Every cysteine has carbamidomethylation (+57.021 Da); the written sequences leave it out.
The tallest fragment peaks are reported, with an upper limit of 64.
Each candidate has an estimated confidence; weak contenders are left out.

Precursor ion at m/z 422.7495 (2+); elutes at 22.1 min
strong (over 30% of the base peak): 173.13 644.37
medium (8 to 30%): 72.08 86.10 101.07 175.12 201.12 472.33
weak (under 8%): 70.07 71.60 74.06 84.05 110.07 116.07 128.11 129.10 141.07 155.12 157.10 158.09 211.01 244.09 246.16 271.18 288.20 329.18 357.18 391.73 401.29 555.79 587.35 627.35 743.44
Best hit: TVGDALIR, 99%
Mass error: +3.6 ppm
Bonds covered: 7 of 7
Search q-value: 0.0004
Taxon: Candidatus Nitrospira
Precursor neutral mass: 843.484 Da
Order not shown by the fragments: none
Marked peaks: 72.08 = immonium V, 74.06 = a(1), 86.10 = immonium L/I, 129.10 = internal VG-CO, 157.10 = internal VG, 158.09 = y(1)-NH3, 173.13 = a(2), 175.12 = y(1), 201.12 = b(2), 244.09 = internal GDA, 271.18 = y(2)-NH3, 288.20 = y(2), 357.18 = internal GDAL, 401.29 = y(3), 472.33 = y(4), 587.35 = y(5), 627.35 = y(6)-NH3, 644.37 = y(6), 743.44 = y(7)

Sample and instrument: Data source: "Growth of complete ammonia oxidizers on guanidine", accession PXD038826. The sample was sourced from Candidatus Nitrospira inopinata. Cleaved with trypsin. Instrument: Q Exactive HF; fragmentation: HCD.